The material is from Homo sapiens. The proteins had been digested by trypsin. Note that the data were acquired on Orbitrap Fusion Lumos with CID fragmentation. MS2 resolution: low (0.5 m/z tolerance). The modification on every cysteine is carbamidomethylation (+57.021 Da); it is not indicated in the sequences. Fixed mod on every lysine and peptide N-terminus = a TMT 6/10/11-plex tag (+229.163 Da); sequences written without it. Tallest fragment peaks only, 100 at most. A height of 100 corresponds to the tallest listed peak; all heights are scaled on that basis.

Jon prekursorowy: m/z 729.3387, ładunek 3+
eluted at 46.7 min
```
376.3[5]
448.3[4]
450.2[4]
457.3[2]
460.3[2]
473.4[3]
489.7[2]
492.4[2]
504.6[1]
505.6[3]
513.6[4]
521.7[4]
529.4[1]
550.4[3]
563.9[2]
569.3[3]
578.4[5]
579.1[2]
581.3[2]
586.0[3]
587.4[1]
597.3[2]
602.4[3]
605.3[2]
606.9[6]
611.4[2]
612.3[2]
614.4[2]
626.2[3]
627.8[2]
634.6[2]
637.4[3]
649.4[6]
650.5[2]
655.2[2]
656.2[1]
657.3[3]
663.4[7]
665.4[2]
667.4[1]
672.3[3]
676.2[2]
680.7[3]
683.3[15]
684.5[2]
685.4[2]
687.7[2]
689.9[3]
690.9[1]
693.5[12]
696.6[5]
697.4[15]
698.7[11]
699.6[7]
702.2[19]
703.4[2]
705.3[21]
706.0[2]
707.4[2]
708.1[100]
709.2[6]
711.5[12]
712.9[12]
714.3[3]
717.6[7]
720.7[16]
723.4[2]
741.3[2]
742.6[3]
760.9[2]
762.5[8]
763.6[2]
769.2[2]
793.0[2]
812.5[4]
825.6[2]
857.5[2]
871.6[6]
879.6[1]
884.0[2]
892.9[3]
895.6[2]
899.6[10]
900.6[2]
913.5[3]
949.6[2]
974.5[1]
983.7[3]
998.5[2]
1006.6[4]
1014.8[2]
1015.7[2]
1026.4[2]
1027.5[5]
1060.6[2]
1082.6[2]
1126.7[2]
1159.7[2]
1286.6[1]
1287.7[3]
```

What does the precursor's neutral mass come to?
Multiplying (m/z − 1.00728) by 3 gives a neutral mass of 2184.994 Da.

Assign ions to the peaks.
473.4 (y4) | 581.3 (b3) | 602.4 (y5) | 637.4 (y10²⁺) | 712.9 (b10²⁺) | 762.5 (y6) | 763.6 (y6 isotope) | 793.0 (b11²⁺) | 812.5 (b5) | 857.5 (b12²⁺) | 899.6 (y7) | 900.6 (y7 isotope) | 913.5 (b6) | 949.6 (b14²⁺) | 1006.6 (b15²⁺) | 1027.5 (y8) | 1060.6 (b7) | 1159.7 (b8) | 1287.7 (b9)

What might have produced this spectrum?
STYCATM[+15.9949]VQHCEALNR, 0.99

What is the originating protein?
GPN-loop GTPase 3 (GPN3, Q9UHW5), residues 17 to 32.

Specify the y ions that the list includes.
y4, y5, y6, y7, y8 and y10.

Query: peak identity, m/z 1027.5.
m/z 1027.5, ion y8, the last 8 residues (QHCEALNR), charge 1+.

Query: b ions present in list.
b3, b5, b6, b7, b8, b9, b10, b11, b12, b14 and b15.